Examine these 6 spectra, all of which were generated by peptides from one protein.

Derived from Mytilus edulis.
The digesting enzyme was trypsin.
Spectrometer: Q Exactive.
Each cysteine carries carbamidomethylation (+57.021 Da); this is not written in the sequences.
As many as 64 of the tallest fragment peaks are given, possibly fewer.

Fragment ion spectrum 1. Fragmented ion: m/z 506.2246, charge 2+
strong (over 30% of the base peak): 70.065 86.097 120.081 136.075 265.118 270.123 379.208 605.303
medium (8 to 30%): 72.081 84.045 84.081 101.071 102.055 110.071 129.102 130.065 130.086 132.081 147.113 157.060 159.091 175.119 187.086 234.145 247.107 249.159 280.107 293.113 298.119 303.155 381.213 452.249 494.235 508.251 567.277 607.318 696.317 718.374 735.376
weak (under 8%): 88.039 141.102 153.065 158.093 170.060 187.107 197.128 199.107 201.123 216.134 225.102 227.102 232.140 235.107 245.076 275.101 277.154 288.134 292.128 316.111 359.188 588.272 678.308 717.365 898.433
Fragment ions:
mz,ion
147.113,y1
234.145,y2
381.213,y3
452.249,y4
567.277,y5
696.317,y6
129.102,y1-H2O
130.086,y1-NH3
216.134,y2-H2O
678.308,y6-H2O
298.119,b2-H2O
102.055,a1
288.134,a2
316.111,internal EDA
84.045,imm. E-H2O
84.081,imm. K-NH3
88.039,imm. D
120.081,imm. F
159.091,imm. W
Proposed peptides:
1. EWEDAFSK (almost certain)

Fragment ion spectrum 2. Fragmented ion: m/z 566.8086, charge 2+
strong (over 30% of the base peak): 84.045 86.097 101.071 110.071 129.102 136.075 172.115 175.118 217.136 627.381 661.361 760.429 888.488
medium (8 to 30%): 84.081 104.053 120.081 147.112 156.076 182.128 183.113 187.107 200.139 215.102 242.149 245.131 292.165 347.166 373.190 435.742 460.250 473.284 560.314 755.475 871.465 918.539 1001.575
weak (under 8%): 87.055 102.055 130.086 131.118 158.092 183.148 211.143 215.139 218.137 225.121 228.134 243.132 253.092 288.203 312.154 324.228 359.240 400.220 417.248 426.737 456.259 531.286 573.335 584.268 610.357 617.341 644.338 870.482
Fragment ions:
mz,ion
175.118,y1
288.203,y2
359.240,y3
473.284,y4
560.314,y5
661.361,y6
760.429,y7
888.488,y8
1001.575,y9
245.131,b2
373.190,b3
158.092,y1-NH3
456.259,y4-NH3
644.338,y6-NH3
870.482,y8-H2O
871.465,y8-NH3
435.742,y8-H2O++
217.136,a2
200.139,internal QV-CO
228.134,internal QV
242.149,internal LQ
84.045,imm. Q-NH3
86.097,imm. L/I
87.055,imm. N
101.071,imm. Q
104.053,imm. M
Proposed peptides:
1. MLQVTSNALR (almost certain)

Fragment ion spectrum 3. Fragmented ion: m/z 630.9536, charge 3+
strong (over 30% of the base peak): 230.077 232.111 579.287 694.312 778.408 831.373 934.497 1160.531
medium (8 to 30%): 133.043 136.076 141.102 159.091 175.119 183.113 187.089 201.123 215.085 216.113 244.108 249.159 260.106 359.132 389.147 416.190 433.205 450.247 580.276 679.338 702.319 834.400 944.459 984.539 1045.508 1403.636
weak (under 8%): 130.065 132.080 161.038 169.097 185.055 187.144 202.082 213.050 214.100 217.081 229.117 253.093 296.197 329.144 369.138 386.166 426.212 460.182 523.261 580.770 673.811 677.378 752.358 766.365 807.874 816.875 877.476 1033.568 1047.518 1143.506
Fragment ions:
mz,ion
175.119,y1
450.247,y3
579.287,y4
694.312,y5
831.373,y6
416.190,y6++
944.459,y7
1045.508,y8
523.261,y8++
1160.531,y9
580.770,y9++
673.811,y10++
1403.636,y11
702.319,y11++
260.106,b2
389.147,b3
1143.506,y9-NH3
133.043,a1
232.111,a2
201.123,internal VE-CO
216.113,internal GW-CO
217.081,internal DT
229.117,internal VE
244.108,internal GW
253.093,internal HD
359.132,internal GWD
460.182,internal GWDT
159.091,imm. W
Proposed peptides:
1. CVEVGWDTLHDEFQR (almost certain)
Apparently also in the isolation window: DNVGVVVFGNDK (2+, m/z 631.82): b2 230.077, b3 329.144, b4 386.166, y4 433.205, y5 580.276, y6 679.338, y7 778.408, y8 877.476, y9 934.497, y10 1033.568

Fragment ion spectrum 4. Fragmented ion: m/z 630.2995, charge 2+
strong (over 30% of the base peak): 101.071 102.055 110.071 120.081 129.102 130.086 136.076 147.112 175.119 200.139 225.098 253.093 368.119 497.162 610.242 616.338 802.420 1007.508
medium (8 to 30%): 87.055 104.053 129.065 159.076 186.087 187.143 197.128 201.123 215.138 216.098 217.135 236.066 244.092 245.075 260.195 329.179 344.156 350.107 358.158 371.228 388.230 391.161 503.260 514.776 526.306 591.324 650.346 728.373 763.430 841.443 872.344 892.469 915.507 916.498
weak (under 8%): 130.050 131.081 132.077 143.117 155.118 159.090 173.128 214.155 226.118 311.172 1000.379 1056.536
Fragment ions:
mz,ion
147.112,y1
260.195,y2
650.346,y5
763.430,y6
892.469,y7
1007.508,y8
253.093,b2
368.119,b3
497.162,b4
610.242,b5
872.344,b7
129.102,y1-H2O
130.086,y1-NH3
371.228,y3-NH3
350.107,b3-H2O
225.098,a2
358.158,internal DEI
391.161,internal FDQ
101.071,imm. Q
102.055,imm. E
110.071,imm. H
120.081,imm. F
Proposed peptides:
1. DHDEIFDQLK (almost certain)

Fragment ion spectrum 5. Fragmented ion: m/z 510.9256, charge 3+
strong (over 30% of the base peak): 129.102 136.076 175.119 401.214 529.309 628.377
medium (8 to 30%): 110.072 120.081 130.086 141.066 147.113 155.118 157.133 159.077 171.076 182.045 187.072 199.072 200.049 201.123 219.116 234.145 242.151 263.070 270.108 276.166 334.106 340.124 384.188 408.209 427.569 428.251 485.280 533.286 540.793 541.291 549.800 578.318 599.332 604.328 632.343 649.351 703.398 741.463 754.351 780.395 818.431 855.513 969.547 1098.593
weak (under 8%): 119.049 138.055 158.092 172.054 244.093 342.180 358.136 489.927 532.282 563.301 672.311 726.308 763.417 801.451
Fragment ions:
mz,ion
175.119,y1
401.214,y3
529.309,y4
628.377,y5
741.463,y6
855.513,y7
428.251,y7++
969.547,y8
485.280,y8++
1098.593,y9
549.800,y9++
599.332,y10++
187.072,b2
334.106,b3
158.092,y1-NH3
384.188,y3-NH3
540.793,y9-H2O++
541.291,y9-NH3++
270.108,b3-CH4SO
726.308,b7-CH4SO
159.077,a2
244.093,internal EN
263.070,internal DM[+15.9949]
340.124,internal ENN-H2O
342.180,internal NNL
358.136,internal ENN
Proposed peptides:
1. ADM[+15.9949]VENNLVKPER (almost certain)

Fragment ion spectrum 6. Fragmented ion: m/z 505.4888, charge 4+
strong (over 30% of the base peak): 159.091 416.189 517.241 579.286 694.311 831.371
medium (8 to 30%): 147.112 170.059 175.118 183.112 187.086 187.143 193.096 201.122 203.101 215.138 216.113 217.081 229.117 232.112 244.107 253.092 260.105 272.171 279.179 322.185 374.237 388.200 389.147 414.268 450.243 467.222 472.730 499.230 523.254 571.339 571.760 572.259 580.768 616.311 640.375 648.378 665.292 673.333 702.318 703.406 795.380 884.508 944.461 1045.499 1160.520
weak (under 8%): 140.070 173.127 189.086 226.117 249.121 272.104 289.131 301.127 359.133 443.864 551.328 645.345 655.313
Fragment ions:
mz,ion
175.118,y1
450.243,y3
579.286,y4
694.311,y5
831.371,y6
416.189,y6++
944.461,y7
472.730,y7++
1045.499,y8
523.254,y8++
1160.520,y9
580.768,y9++
702.318,y11++
289.131,b2
388.200,b3
517.241,b4
616.311,b5
673.333,b6
571.760,y9-H2O++
572.259,y9-NH3++
665.292,y10-NH3++
272.104,b2-NH3
499.230,b4-H2O
187.143,internal TL-CO
189.086,internal DT-CO
201.122,internal VE-CO
215.138,internal TL
216.113,internal GW-CO
217.081,internal DT
229.117,internal VE
232.112,internal CV-CO
244.107,internal GW
253.092,internal HD
260.105,internal CV
359.133,internal GWD
389.147,internal CVE
467.222,internal DTLH
159.091,imm. W
Proposed peptides:
1. KCVEVGWDTLHDEFQR (almost certain)

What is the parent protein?
Dynamin-like GTPase OPA1, mitochondrial (MEDL_40727, A0A8S3TBF0).

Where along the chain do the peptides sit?
ADMVENNLVKPER (221-233), EWEDAFSK (367-374), KCVEVGWDTLHDEFQR (420-435), CVEVGWDTLHDEFQR (421-435), DHDEIFDQLK (445-454), MLQVTSNALR (639-648).

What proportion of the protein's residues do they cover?
Coverage: 57 of 713 residues, 8%.